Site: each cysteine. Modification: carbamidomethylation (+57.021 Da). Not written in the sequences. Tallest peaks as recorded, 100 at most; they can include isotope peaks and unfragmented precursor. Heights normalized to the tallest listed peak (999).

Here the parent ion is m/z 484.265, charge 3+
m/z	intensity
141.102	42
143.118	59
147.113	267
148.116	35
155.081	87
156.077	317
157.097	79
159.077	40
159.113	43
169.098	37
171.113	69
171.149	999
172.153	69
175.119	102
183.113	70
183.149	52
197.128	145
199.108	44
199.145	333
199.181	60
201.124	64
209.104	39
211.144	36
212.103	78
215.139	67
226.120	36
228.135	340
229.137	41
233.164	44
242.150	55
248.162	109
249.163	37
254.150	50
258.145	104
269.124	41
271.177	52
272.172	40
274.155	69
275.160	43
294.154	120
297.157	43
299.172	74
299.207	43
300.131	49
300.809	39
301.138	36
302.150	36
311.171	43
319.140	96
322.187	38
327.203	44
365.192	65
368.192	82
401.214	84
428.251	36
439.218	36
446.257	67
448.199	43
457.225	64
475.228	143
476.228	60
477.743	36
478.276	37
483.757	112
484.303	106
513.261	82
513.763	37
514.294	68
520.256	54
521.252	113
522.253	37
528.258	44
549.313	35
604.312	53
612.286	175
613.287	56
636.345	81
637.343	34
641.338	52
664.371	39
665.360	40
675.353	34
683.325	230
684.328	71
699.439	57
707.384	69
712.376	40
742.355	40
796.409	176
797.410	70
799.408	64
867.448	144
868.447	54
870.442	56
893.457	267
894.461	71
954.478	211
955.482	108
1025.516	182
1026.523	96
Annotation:
ion	m/z
y1 +H	156.077
y2 +Y	319.140
y3 +K(+27.99)	475.228
y4 +H	612.286
y5 +A	683.325
y6 +L	796.409
y7 +A	867.448
y8 +S	954.478
y8++	477.743
y9 +A	1025.516
y9++	513.261
b2 +VV	199.145
b4 +AG	327.203
a2	171.149
a4	299.207
int(VAG)	228.135
int(VAS)	258.145
int(AGVA)	299.172
int(LAH)	322.187
int(AHK(+27.99))	365.192
int(LAHK(+27.99))	478.276
int(AHK(+27.99)Y)	528.258
a2 isotope	172.153
int(VAG) isotope	229.137
y3 isotope	476.228
y9++ isotope	513.763
y4 isotope	613.287
y5 isotope	684.328
y6 isotope	797.410
y7 isotope	868.447
y8 isotope	955.482
y9 isotope	1026.523
Peptide candidates:
1. VVAGVASALAHK(+27.99)YH | highly likely
Modifications: formylation on K12 | Elemental formula: C66H103N19O18 | Theoretical neutral mass: 1449.7728 Da | Explained intensity: 51% | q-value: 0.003

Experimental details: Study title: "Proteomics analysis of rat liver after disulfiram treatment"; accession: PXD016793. Derived from Rattus norvegicus. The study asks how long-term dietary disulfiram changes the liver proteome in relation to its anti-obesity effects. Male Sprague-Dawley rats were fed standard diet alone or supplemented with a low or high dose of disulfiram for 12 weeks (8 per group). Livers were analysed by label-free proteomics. Sample conditions: strain: Sprague-Dawley; material: liver; treatment: disulfiram; dose: 100 mg/kg body weight; medium: standard diet; time: 12 weeks. Cleavage enzyme: trypsin. Acquisition details: instrument Q Exactive, fragmentation HCD.